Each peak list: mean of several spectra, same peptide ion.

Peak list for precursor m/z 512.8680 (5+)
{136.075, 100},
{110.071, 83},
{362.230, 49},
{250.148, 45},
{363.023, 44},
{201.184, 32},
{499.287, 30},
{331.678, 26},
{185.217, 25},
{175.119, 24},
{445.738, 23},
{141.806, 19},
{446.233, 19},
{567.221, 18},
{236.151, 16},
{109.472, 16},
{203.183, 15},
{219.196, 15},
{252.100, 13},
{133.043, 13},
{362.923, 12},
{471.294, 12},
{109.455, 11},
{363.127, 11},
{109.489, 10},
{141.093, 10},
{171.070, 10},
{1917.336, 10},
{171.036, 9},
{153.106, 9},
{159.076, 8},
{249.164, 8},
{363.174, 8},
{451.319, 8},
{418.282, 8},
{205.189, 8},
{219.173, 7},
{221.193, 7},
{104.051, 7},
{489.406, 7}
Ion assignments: 175.119 = y1+ +R; 362.230 = b1+ +(+304.21)-G; 499.287 = b2+ +H; 250.148 = b2++; 331.678 = b3++ +Y; 445.738 = b5++ +LN(+0.98); 471.294 = a2+; 159.076 = GT internal; 104.051 = M immonium; 110.071 = H immonium; 133.043 = C(cam) immonium; 136.075 = Y immonium; 446.233 = b5++ isotope
Leading candidate: (+304.21)-GHYLN(+0.98)ATAGTC(+57.02)EEMIK(+304.21)R
Certainty: probable, 90%
Formula: C95[13C]14H178N30[15N]2O34S2 | Monoisotopic mass: 2559.3035 Da | Explained intensity: 55% | Bonds covered: 5 of 16

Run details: The sample was taken from Arabidopsis thaliana. Frag. method: HCD.